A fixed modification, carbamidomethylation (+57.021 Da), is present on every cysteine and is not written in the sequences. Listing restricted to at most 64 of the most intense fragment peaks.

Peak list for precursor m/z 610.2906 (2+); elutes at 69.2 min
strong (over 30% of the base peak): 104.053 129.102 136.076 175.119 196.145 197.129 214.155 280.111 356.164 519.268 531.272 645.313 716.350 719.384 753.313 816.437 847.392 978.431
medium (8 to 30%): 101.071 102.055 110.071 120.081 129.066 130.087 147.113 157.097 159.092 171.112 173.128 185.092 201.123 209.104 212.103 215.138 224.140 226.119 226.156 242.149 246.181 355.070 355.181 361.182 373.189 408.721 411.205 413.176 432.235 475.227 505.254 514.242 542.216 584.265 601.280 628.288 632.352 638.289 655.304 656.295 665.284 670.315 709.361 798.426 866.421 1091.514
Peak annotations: 101.071 a1 | 104.053 immonium M | 175.119 y1 | 212.103 internal NP | 214.155 a2 | 224.140 b2-H2O | 226.119 internal PQ | 242.149 b2 | 355.181 b3-H2O | 356.164 b3-NH3 | 373.189 b3 | 514.242 y4-NH3 | 531.272 y4 | 601.280 prec-H2O^2 | 628.288 y5-NH3 | 645.313 y5 | 716.350 y6 | 847.392 y7 | 978.431 y8 | 1091.514 y9
Proposed peptide: QLMMANPQMR (near certain, 99%)
Elemental formula: C49H86N16O14S3; Calculated mass: 1218.5672 Da; Bonds covered: 7 of 9; Source protein: Ubiquilin (DPMN_143513, A0A9D4GGE4); Neutral mass: 1218.567 Da

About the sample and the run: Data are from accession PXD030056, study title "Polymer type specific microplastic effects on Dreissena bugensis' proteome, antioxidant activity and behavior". Biological source: Dreissena rostriformis bugensis. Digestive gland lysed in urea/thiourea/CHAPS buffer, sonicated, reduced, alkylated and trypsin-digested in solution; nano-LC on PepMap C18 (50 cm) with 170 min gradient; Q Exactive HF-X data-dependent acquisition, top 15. The sample: material: digestive gland. enzyme=trypsin. Data were collected on Q Exactive HF-X.